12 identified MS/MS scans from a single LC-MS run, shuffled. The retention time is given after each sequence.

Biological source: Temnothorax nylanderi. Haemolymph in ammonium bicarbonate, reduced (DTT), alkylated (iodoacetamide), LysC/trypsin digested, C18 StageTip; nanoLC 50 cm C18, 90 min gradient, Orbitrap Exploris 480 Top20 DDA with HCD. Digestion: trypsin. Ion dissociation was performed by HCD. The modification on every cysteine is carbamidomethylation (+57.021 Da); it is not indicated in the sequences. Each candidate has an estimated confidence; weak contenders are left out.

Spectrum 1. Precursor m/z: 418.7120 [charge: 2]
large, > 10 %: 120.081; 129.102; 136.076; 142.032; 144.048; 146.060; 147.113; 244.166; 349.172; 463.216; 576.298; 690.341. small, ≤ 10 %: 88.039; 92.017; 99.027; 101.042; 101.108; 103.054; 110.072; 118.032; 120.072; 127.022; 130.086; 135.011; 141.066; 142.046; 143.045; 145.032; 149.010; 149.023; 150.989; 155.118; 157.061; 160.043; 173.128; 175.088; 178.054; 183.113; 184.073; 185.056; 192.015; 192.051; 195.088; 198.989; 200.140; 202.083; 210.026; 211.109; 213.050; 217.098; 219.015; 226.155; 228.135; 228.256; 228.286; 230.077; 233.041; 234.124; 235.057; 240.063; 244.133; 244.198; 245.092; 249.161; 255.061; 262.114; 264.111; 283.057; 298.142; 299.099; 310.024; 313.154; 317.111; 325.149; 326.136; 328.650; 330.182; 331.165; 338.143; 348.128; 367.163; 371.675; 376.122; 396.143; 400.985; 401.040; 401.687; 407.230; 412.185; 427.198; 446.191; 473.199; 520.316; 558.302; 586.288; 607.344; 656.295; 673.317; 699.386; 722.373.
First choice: NDSLYPK (99%)
Annotated peaks: 88.039 D immonium; 101.108 K immonium; 129.102 y1-H2O+; 130.086 y1-NH3+; 136.076 Y immonium; 147.113 y1+; 202.083 a2+; 213.050 b2-NH3+; 226.155 y2-H2O+; 230.077 b2+; 244.166 y2+; 299.099 b3-H2O+; 317.111 b3+; 407.230 y3+; 412.185 b4-H2O+; 520.316 y4+; 607.344 y5+; 722.373 y6+
RT: 32.6 min

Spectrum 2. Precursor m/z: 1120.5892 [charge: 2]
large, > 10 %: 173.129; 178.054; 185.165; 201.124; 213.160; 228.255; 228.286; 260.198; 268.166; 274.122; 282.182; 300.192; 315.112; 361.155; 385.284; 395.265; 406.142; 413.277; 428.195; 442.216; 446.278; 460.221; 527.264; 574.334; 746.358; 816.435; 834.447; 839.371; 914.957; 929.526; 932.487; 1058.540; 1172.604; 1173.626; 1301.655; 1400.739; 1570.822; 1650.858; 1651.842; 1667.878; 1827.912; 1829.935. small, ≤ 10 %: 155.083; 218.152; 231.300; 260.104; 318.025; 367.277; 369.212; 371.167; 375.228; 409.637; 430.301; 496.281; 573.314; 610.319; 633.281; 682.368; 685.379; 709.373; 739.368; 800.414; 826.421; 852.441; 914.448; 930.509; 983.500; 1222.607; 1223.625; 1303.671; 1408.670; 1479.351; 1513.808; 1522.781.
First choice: VISICPGLVENEINQQWLK (99%)
Annotated peaks: 155.083 int(PG); 173.129 int(IS-CO); 185.165 a2+; 201.124 int(IS); 213.160 b2+; 260.198 y2+; 268.166 int(PGL); 274.122 int(IC); 282.182 b3-H2O+; 300.192 b3+; 315.112 int(CPG); 361.155 int(SIC); 371.167 int(NQQ); 385.284 a4+; 395.265 b4-H2O+; 413.277 b4+; 428.195 int(ICPG); 446.278 y3+; 496.281 int(PGLVE); 573.314 b5+; 574.334 y4+; 610.319 int(PGLVEN); 685.379 y5-NH3+; 709.373 b7-H2O+; 816.435 y6+; 834.447 y14++; 914.448 y15++; 914.957 y15++ isotope; 929.526 y7+; 1172.604 y9+; 1301.655 y10+; 1400.739 y11+; 1513.808 y12+; 1570.822 y13+; 1650.858 y14-NH3+; 1667.878 y14+; 1827.912 y15+
RT: 108.9 min

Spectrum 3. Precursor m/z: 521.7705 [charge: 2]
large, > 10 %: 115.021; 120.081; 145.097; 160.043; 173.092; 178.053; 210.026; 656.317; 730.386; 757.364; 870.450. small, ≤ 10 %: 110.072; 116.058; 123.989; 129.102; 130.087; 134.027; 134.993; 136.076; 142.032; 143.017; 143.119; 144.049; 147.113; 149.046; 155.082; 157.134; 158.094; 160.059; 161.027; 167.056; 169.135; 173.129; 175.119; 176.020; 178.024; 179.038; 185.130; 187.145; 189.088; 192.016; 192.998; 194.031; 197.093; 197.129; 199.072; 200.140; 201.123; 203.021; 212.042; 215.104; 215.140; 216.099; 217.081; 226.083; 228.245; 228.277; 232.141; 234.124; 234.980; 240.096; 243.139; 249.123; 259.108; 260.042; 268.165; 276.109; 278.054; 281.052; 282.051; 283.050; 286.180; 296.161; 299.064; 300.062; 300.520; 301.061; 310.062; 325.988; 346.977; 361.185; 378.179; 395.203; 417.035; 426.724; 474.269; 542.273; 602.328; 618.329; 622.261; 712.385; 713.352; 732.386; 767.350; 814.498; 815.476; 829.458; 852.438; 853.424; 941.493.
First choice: TALTNFGYR (99%)
Annotated peaks: 120.081 F immonium; 136.076 Y immonium; 145.097 a2+; 155.082 b2-H2O+; 158.094 y1-NH3+; 173.092 b2+; 175.119 y1+; 268.165 b3-H2O+; 286.180 b3+; 378.179 y3-NH3+; 395.203 y3+; 426.724 y7-H2O++; 542.273 y4+; 656.317 y5+; 757.364 y6+; 852.438 y7-H2O+; 853.424 y7-NH3+; 870.450 y7+; 941.493 y8+
RT: 60.3 min

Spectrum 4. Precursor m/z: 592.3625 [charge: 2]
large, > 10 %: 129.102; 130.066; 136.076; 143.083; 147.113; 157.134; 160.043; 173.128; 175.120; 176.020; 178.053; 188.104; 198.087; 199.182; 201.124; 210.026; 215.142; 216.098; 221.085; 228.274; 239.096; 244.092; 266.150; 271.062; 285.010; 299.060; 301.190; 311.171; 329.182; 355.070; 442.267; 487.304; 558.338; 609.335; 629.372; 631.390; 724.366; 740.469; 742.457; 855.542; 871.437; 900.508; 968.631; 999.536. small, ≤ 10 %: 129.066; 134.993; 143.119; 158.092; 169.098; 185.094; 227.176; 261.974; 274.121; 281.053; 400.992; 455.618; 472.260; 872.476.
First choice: NTLLIAALQAR (99%)
Annotated peaks: 158.092 y1-NH3+; 175.120 y1+; 188.104 a2+; 198.087 b2-H2O+; 216.098 b2+; 301.190 a3+; 311.171 b3-H2O+; 329.182 b3+; 442.267 b4+; 487.304 y4+; 558.338 y5+; 629.372 y6+; 742.457 y7+; 855.542 y8+; 968.631 y9+
RT: 90.8 min

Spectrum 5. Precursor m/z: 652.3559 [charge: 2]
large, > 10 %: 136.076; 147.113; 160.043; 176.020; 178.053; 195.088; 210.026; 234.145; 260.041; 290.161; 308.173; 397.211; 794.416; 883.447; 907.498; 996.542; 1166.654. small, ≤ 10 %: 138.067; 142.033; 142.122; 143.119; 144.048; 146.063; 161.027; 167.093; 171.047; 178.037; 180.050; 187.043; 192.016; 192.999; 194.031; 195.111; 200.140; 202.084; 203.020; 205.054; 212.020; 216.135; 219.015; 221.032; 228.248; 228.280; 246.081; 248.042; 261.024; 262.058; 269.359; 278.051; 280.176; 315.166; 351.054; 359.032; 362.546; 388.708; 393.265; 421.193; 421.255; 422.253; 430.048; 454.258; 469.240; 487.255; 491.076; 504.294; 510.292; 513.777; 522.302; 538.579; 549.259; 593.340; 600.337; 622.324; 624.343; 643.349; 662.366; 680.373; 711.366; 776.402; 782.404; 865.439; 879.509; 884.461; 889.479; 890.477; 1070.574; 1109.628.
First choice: HGILTASNLYSK (99%)
Annotated peaks: 136.076 Y immonium; 147.113 y1+; 167.093 a2+; 195.088 b2+; 202.084 int(SN); 216.135 y2-H2O+; 234.145 y2+; 280.176 a3+; 290.161 b3-H2O+; 308.173 b3+; 315.166 int(SNL); 388.708 b8-H2O++; 397.211 y3+; 421.255 b4+; 454.258 b9++; 504.294 b5-H2O+; 510.292 y4+; 522.302 b5+; 593.340 b6+; 624.343 y5+; 643.349 prec-H2O++; 662.366 b7-H2O+; 680.373 b7+; 711.366 y6+; 776.402 b8-H2O+; 782.404 y7+; 794.416 b8+; 865.439 y8-H2O+; 879.509 a9+; 883.447 y8+; 889.479 b9-H2O+; 890.477 b9-NH3+; 907.498 b9+; 996.542 y9+; 1070.574 b10+; 1109.628 y10+; 1166.654 y11+
RT: 52.7 min

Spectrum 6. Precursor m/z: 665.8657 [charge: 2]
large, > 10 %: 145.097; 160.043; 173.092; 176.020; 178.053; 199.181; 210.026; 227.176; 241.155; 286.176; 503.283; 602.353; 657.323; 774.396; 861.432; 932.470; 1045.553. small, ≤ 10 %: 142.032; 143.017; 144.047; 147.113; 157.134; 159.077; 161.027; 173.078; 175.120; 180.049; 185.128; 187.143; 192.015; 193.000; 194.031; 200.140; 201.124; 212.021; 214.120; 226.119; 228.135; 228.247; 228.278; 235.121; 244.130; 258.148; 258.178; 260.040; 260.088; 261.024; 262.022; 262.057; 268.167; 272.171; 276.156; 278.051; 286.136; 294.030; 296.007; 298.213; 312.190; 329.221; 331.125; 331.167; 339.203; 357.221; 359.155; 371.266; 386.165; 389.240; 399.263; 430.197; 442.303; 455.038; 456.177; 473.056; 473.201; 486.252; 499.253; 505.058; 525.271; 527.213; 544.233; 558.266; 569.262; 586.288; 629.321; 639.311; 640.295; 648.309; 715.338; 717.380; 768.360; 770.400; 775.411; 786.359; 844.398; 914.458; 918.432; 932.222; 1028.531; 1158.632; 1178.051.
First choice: TALIASGDVNIEK (99%)
Annotated peaks: 145.097 a2+; 147.113 y1+; 157.134 int(AL-CO); 159.077 int(AS); 173.092 b2+; 185.128 int(AL); 199.181 int(LI-CO); 200.140 int(NI-CO); 214.120 int(VN); 227.176 int(LI); 228.135 int(NI); 258.148 y2-H2O+; 260.088 int(SGD); 268.167 b3-H2O+; 276.156 y2+; 286.176 b3+; 298.213 int(ALI); 331.125 int(ASGD); 359.155 int(SGDV); 371.266 a4+; 386.165 int(GDVN); 389.240 y3+; 399.263 b4+; 486.252 y4-NH3+; 503.283 y4+; 602.353 y5+; 717.380 y6+; 774.396 y7+; 844.398 y8-NH3+; 861.432 y8+; 914.458 y9-H2O+; 932.470 y9+; 1028.531 y10-NH3+; 1045.553 y10+; 1158.632 y11+
RT: 64.8 min

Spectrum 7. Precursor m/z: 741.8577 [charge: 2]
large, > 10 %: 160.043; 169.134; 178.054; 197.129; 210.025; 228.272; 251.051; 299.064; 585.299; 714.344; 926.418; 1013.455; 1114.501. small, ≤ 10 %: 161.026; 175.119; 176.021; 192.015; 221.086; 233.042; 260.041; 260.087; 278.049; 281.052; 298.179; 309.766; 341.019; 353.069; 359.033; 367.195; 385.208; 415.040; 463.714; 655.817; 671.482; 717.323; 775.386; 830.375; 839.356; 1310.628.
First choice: ATPVTSPDEPPSER (99%)
Annotated peaks: 175.119 y1+; 385.208 int(PVTS); 463.714 y8++; 585.299 y5+; 655.817 y12++; 714.344 y6+; 926.418 y8+; 1013.455 y9+; 1114.501 y10+; 1310.628 y12+
RT: 36.9 min

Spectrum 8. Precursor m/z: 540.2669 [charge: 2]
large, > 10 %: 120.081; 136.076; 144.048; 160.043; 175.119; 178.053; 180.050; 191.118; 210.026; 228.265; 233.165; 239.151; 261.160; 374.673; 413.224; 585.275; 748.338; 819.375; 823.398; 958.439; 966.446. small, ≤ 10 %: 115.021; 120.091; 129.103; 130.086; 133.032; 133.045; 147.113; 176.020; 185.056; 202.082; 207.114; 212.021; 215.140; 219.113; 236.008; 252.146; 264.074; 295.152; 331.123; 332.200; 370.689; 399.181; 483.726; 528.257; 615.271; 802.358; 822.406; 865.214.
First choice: LFAYGDTHR (99%)
Annotated peaks: 120.081 F immonium; 136.076 Y immonium; 175.119 y1+; 191.118 int(FA-CO); 219.113 int(FA); 233.165 a2+; 261.160 b2+; 295.152 y2-NH3+; 332.200 b3+; 374.673 y6++; 413.224 y3+; 483.726 y8++; 528.257 y4+; 585.275 y5+; 748.338 y6+; 819.375 y7+; 966.446 y8+
RT: 40.1 min

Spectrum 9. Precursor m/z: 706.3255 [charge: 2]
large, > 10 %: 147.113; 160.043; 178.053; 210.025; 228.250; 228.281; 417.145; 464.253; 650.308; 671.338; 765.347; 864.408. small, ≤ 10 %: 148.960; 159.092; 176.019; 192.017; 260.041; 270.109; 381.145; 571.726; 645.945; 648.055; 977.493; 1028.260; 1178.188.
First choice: EGTM[+15.9949]LVDGEGPYK (99%)
Annotated peaks: 147.113 y1+; 270.109 b3-H2O+; 417.145 b4-H2O+; 464.253 y4+; 650.308 y6+; 765.347 y7+; 864.408 y8+; 977.493 y9+
RT: 49.3 min

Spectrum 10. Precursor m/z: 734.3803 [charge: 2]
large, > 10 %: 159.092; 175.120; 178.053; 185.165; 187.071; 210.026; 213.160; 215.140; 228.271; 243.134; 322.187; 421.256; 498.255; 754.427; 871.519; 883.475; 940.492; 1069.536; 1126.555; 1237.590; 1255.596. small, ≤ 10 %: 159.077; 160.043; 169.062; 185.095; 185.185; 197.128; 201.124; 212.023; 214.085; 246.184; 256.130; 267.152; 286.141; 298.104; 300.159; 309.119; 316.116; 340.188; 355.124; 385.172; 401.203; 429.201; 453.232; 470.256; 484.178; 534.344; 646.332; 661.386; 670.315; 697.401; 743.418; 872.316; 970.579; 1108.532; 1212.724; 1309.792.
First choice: VIEGEGEGYLVFR (99%)
Annotated peaks: 159.077 int(EG-CO); 169.062 int(EG-H2O); 175.120 y1+; 185.165 a2+; 187.071 int(EG); 213.160 b2+; 215.140 int(IE-CO); 243.134 int(IE); 298.104 int(EGE-H2O); 300.159 int(IEG); 316.116 int(EGE); 322.187 y2+; 421.256 y3+; 429.201 int(IEGE); 534.344 y4+; 697.401 y5+; 754.427 y6+; 883.475 y7+; 940.492 y8+; 1069.536 y9+; 1108.532 y10-H2O+; 1126.555 y10+; 1237.590 y11-H2O+; 1255.596 y11+
RT: 83.7 min

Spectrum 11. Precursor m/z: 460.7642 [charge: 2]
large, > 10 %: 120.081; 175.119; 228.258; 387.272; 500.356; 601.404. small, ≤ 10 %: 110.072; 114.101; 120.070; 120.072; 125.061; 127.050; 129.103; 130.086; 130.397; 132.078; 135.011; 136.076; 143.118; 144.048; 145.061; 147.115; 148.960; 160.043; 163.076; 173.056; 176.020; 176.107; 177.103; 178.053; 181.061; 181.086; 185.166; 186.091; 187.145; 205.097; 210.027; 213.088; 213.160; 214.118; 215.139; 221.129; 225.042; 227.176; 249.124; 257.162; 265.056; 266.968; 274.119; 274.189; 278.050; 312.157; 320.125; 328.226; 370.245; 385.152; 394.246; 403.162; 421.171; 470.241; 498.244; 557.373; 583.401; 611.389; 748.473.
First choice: DGFTILVR (99%)
Annotated peaks: 120.081 F immonium; 145.061 a2+; 173.056 b2+; 175.119 y1+; 177.103 int(GF-CO); 185.166 int(LV-CO); 187.145 int(TI-CO); 205.097 int(GF); 213.160 int(LV); 215.139 int(TI); 221.129 int(FT-CO); 227.176 int(IL); 249.124 int(FT); 257.162 y2-NH3+; 274.189 y2+; 320.125 b3+; 328.226 int(TIL); 370.245 y3-NH3+; 387.272 y3+; 394.246 y7-H2O++; 403.162 b4-H2O+; 421.171 b4+; 500.356 y4+; 601.404 y5+; 748.473 y6+
RT: 85.5 min

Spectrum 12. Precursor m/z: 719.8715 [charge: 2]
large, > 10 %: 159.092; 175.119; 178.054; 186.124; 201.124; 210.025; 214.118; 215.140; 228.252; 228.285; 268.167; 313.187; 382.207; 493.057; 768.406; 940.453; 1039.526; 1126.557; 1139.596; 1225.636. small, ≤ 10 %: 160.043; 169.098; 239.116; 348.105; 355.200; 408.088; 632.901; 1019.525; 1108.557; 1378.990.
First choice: VNVSVGDGFEFLR (99%)
Annotated peaks: 175.119 y1+; 186.124 a2+; 214.118 b2+; 313.187 b3+; 382.207 b4-H2O+; 768.406 y6+; 940.453 y8+; 1039.526 y9+; 1126.557 y10+; 1225.636 y11+
RT: 97.0 min